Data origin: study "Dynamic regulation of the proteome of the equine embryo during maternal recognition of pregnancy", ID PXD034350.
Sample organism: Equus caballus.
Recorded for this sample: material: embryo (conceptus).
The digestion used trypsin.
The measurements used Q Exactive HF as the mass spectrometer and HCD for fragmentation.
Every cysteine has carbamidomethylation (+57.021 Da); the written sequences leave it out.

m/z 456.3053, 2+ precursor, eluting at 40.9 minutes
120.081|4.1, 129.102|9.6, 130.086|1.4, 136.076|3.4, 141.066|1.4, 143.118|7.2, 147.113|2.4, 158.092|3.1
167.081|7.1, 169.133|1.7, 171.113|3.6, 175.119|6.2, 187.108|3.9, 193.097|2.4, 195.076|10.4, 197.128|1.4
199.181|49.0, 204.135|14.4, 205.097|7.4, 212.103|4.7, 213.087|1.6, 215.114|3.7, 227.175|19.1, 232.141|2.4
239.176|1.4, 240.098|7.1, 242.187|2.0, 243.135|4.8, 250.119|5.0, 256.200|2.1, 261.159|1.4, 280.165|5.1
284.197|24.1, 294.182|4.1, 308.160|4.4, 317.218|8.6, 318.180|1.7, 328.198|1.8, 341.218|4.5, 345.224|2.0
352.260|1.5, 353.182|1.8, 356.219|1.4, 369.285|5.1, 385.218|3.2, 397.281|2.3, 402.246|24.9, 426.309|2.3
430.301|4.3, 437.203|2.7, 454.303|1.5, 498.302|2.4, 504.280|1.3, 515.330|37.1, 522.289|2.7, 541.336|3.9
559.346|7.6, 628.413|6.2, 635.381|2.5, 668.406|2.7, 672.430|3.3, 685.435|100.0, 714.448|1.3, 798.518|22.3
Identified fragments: {"175.12": "y1 +R", "232.14": "y2 +G", "345.22": "y3 +L", "402.25": "y4 +G", "515.33": "y5 +L", "628.41": "y6 +I", "685.44": "y7 +G", "798.52": "y8 +L", "227.18": "b2 +IL", "284.20": "b3 +G", "397.28": "b4 +I", "158.09": "y1-NH3", "215.11": "y2-NH3", "328.20": "y3-NH3", "385.22": "y4-NH3", "498.30": "y5-NH3", "668.41": "y7-NH3", "199.18": "a2", "256.20": "a3", "369.29": "a4", "143.12": "internal LG-CO", "171.11": "internal LG", "341.22": "internal GILG"}
Candidate: ILGILGLGR
Chance of being right: 99%
Other possibilities: -
Molecular formula: C42H78N12O10 | Monoisotopic mass: 910.5964 Da | Intensity explained: 68% | Backbone bonds with an ion: 8 of 8 | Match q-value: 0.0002 | Source protein: D-3-phosphoglycerate dehydrogenase (PHGDH, F7A9G6) | Position in protein: 154-162 | Taxon: Equus caballus | Residues whose order the peaks leave open: none